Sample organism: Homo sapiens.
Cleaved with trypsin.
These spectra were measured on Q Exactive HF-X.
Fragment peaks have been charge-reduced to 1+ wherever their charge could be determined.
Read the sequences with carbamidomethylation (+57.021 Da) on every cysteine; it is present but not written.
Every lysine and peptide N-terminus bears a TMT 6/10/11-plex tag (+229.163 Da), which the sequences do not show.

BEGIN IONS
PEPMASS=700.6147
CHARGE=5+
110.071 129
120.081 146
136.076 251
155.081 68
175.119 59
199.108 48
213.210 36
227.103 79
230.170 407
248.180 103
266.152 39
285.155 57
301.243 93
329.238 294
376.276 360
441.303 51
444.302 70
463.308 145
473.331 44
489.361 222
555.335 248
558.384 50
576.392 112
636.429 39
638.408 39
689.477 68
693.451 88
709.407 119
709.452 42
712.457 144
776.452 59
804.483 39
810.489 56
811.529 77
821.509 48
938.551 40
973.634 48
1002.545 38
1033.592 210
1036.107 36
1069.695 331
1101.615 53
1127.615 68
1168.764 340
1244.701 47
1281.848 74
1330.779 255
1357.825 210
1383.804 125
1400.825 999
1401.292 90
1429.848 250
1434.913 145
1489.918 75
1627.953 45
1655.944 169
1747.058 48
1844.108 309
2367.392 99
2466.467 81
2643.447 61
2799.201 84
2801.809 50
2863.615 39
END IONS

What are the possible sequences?
VPEPGYTKVPEPGSIKVPDQGFIK (firm)

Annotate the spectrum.
230.17 whole tag, 376.28 y1, 1844.11 y13, 329.24 b1, 1330.78 b8, 136.08 imm. Y, 1429.85 b9, 555.34 b3, 489.36 y2, 1033.59 y7, 1655.94 b11, 120.08 imm. F, 712.46 int PGSIK, 709.41 b5, 2367.39 b16, 301.24 a1, 693.45 y4, 2466.47 b17, 227.10 int PE, 811.53 int PGSIKV, 1489.92 y9, 155.08 int PG, 776.45 int PGYTK, 558.38 int TKV, 199.11 int PE-CO, 821.51 y5, 1747.06 y12, 1627.95 a11, 636.43 y3, 804.48 y5-NH3, 2863.62 b21